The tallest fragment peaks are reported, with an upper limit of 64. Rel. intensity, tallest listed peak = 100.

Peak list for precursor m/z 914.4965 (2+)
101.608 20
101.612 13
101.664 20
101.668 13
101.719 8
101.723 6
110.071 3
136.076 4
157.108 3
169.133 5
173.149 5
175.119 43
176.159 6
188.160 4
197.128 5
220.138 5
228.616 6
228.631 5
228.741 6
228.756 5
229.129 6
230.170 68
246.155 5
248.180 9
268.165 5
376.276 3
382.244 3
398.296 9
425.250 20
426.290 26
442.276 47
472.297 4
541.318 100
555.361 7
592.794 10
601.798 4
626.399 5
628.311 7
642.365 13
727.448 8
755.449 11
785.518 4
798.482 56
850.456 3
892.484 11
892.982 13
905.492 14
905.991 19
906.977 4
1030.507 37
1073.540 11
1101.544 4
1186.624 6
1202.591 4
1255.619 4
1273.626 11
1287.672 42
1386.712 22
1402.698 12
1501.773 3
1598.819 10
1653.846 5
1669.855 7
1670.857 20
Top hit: (+229.16)-PVDTLC(+57.02)DATAIPVAR (99%)
PTMs: a TMT 6/10/11-plex tag on the N-terminus and carbamidomethylation on C6; Calculated monoisotopic mass: 1826.9763 Da; Matched intensity: 72%; Bonds covered: 12 of 14; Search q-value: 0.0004; Source protein: NADH-quinone oxidoreductase (nuoG, A0ABX6NFY8); Position in protein: 410-424; Order taken from the database: C6-D7, P12-V13
Peak assignments: 175.119 -> y1, 246.155 -> y2, 442.276 -> y4, 555.361 -> y5, 626.399 -> y6, 727.448 -> y7, 798.482 -> y8, 1073.540 -> y10, 1186.624 -> y11, 1287.672 -> y12, 1402.698 -> y13, 1501.773 -> y14, 426.290 -> b2, 541.318 -> b3, 642.365 -> b4, 755.449 -> b5, 1030.507 -> b7, 1101.544 -> b8, 1202.591 -> b9, 1273.626 -> b10, 1386.712 -> b11, 157.108 -> y1-H2O, 229.129 -> y2-NH3, 425.250 -> y4-NH3, 1255.619 -> b10-H2O, 398.296 -> a2, 905.492 -> precursor-H2O^2+, 169.133 -> PV-CO internal, 197.128 -> PV internal, 268.165 -> PVA internal, 230.170 -> whole tag, 905.991 -> precursor-H2O^2+ 13C

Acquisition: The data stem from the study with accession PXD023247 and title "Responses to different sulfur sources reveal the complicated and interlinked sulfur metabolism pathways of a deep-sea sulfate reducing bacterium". Organism(s): Oceanidesulfovibrio marinus. Experimental condition: run type: fraction series; strain: CS1; material: cells. Protein digestion was performed with trypsin. Tandem mass spectra were obtained on Q Exactive Plus by means of HCD fragmentation.